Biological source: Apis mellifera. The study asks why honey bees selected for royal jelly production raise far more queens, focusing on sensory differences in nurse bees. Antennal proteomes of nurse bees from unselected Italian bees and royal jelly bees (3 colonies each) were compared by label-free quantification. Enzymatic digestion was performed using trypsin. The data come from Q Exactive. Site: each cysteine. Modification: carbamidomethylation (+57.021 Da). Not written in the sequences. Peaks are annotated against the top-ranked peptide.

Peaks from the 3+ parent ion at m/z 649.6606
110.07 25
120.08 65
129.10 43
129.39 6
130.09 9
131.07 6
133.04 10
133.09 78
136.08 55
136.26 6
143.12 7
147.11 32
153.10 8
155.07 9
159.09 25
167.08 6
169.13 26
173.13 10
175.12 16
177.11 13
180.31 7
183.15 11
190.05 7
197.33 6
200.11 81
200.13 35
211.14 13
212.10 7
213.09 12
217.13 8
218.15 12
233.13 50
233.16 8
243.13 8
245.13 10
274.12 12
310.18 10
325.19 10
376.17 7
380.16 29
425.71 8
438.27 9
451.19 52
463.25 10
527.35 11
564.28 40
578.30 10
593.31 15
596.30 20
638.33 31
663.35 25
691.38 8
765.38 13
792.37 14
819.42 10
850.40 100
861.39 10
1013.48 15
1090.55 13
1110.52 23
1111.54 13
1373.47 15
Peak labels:
| m/z | ion |
|---|---|
| 147.11 | y1 +K |
| 218.15 | y2 +A |
| 638.33 | y5 +WSF |
| 850.40 | y7 +PD |
| 425.71 | y7++ |
| 1013.48 | y8 +Y |
| 1110.52 | y9 +P |
| 596.30 | b7 |
| 130.09 | y1-NH3 |
| 578.30 | b7-H2O |
| 691.38 | b8-H2O |
| 819.42 | b9-H2O |
| 129.10 | a2 |
| 212.10 | int GGP |
| 325.19 | int GGPL |
| 120.08 | immonium F |
| 136.08 | immonium Y |
| 159.09 | immonium W |
Ranking: {"VGDGGPLLQPYPDWSFAK": "90%"}
Mods: none | Elemental formula: C92H131N21O26 | Mass error: +1.3 ppm | Taxon: Apis mellifera